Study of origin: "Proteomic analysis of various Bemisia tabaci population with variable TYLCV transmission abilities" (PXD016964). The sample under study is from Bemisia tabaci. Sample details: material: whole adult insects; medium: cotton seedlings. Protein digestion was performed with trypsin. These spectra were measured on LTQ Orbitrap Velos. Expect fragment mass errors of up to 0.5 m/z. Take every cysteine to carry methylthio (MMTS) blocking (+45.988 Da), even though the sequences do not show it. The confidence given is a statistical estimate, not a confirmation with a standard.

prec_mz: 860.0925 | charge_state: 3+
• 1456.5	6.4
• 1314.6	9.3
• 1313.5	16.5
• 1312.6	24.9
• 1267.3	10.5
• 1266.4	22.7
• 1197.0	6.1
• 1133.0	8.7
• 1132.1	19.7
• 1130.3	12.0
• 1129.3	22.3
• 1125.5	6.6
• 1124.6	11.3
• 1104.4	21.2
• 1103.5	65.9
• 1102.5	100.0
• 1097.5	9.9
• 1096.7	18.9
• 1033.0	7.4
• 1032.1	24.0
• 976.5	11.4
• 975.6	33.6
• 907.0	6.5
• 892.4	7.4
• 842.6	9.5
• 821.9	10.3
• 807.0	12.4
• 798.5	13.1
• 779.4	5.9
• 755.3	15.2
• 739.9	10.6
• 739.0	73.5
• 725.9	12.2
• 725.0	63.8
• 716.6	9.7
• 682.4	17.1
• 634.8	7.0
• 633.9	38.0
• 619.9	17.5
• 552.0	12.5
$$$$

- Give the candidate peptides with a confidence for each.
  {"DAEAELHEYAHPIPIIWFDSPK": "99%"}

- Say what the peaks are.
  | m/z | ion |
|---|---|
| 1102.5 | y9 |
| 739.0 | b13 2+ |
| 1103.5 | y9 isotope |
| 725.0 | y12 2+ |
| 633.9 | b11 2+ |
| 975.6 | y16 2+ |
| 1312.6 | y11 |
| 1032.1 | y17 2+ |
| 1266.4 | b11 |
| 1129.3 | b10 |
| 1132.1 | y19 2+ |
| 1096.7 | y18 2+ |
| 682.4 | b12 2+ |
| 1313.5 | y11 isotope |
| 552.0 | y9 2+ |
| 1130.3 | b10 isotope |
| 1124.6 | b19 2+ |
| 1267.3 | b11 isotope |
| 821.9 | y21 3+ |
| 842.6 | y14 2+ |
| 892.4 | y7 |
| 907.0 | y15 2+ |
| 1197.0 | y20 2+ |
| 779.4 | y6 |

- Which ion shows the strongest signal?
  mz=1102.5; ion=y9; description=the last 9 residues (PIIWFDSPK), charge 1+

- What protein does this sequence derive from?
  NADH dehydrogenase [ubiquinone] 1 beta subcomplex subunit 9 (BEMITA_LOCUS3897, A0A9P0A5C7), residues 68 to 89 (not unique: other genes encoding it, 1).